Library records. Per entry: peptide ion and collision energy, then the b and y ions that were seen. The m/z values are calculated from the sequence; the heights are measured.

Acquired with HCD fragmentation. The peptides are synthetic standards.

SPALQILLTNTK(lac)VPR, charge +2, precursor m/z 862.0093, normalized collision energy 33
175.119 (9) y1
185.092 (23) b2
256.129 (73) b3
272.172 (34) y2
369.213 (25) b4
371.240 (9) y3
497.272 (33) b5
571.356 (5) y4
610.356 (22) b6
672.404 (9) y5
723.440 (10) b7
786.447 (20) y6
818.493 (1) y14 2+
836.524 (2) b8
887.495 (62) y7
937.572 (2) b9
1000.579 (70) y8
1113.663 (100) y9
1226.747 (64) y10
1354.805 (52) y11
1467.889 (9) y12
1538.927 (7) y13

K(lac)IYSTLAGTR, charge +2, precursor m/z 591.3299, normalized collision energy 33
175.119 (8) y1
276.167 (1) y2
314.207 (13) b2
333.188 (4) y3
404.225 (6) y4
477.271 (3) b3
517.309 (5) y5
618.357 (8) y6
665.350 (1) b5
705.389 (24) y7
868.452 (100) y8
981.536 (12) y9

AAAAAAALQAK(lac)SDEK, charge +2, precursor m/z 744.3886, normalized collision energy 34
143.081 (43) b2
147.113 (14) y1
214.119 (100) b3
276.155 (17) y2
285.156 (83) b4
356.193 (63) b5
391.182 (5) y3
427.230 (54) b6
478.214 (44) y4
498.267 (21) b7
678.330 (33) y5
749.368 (52) y6
877.426 (36) y7
990.510 (65) y8
1061.547 (69) y9
1132.584 (75) y10
1203.622 (48) y11
1274.659 (17) y12
1345.696 (8) y13

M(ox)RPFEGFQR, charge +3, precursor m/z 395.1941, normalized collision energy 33
152.576 (2) b2 2+
175.119 (61) y1
201.102 (1) b3 2+
225.627 (5) y3 2+
303.178 (46) y2
304.144 (15) b2
401.197 (3) b3
450.246 (26) y3
507.267 (100) y4
518.770 (3) y8 2+
548.265 (34) b4
636.310 (23) y5
677.308 (3) b5
734.329 (5) b6
783.378 (6) y6
880.431 (3) y7

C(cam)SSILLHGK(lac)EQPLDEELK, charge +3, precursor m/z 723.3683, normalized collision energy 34
147.113 (34) y1
260.197 (37) y2
389.239 (9) y3
422.227 (16) y7 2+
434.721 (1) b8 2+
518.282 (25) y4
633.309 (27) y5
746.393 (14) y6
747.875 (43) y12 2+
804.417 (12) y13 2+
843.446 (100) y7
860.959 (17) y14 2+
868.435 (5) b8
917.501 (8) y15 2+
961.017 (24) y16 2+
971.504 (14) y8
1004.534 (13) y17 2+
1100.547 (17) y9
1300.663 (10) y10
1357.685 (46) y11
1494.743 (19) y12
1607.828 (4) y13

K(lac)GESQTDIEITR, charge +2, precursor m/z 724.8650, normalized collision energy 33
175.119 (62) y1
258.145 (80) b2
276.167 (24) y2
387.187 (83) b3
389.251 (21) y3
474.219 (9) b4
518.293 (36) y4
602.278 (7) b5
631.377 (36) y5
746.404 (39) y6
847.452 (77) y7
975.511 (45) y8
1060.479 (10) b9
1062.543 (100) y9
1173.563 (15) b10
1191.585 (46) y10
1248.607 (71) y11